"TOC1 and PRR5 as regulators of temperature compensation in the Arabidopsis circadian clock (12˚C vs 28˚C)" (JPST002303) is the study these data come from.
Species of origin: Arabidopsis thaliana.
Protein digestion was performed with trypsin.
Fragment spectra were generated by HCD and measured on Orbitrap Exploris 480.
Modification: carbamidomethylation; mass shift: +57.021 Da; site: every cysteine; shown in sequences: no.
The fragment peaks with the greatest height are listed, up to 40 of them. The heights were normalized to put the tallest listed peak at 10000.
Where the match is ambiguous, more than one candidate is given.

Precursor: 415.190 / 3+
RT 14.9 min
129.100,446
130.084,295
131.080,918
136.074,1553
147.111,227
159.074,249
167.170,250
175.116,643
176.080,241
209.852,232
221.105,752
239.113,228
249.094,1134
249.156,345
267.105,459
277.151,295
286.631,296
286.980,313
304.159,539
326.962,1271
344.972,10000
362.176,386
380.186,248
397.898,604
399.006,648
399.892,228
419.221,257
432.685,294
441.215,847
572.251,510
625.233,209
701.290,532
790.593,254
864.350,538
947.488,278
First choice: EHIYEMHER
Reliability: 0.99
PTMs: none; Chemical formula: C53H78N16O17S; Calculated mass: 1242.5452 Da; Intensity explained: 31%; Bonds covered: 7 of 8; Precursor neutral mass: 1242.548 Da
Annotated peaks:
129.100,446 = ?
130.084,295 = ?
131.080,918 = ?
136.074,1553 = Imm-Y
147.111,227 = ?
159.074,249 = ?
167.170,250 = ?
175.116,643 = y1
176.080,241 = ?
209.852,232 = ?
221.105,752 = ?
239.113,228 = a2
249.094,1134 = b2-H2O
249.156,345 = ?
267.105,459 = b2
277.151,295 = ?
286.631,296 = y4 2+
286.980,313 = ?
304.159,539 = y2
326.962,1271 = ?
344.972,10000 = ?
362.176,386 = b3-H2O
380.186,248 = b3
397.898,604 = ?
399.006,648 = ?
399.892,228 = ?
419.221,257 = ?
432.685,294 = y6 2+
441.215,847 = y3
572.251,510 = y4
625.233,209 = ?
701.290,532 = y5
790.593,254 = ?
864.350,538 = y6
947.488,278 = ?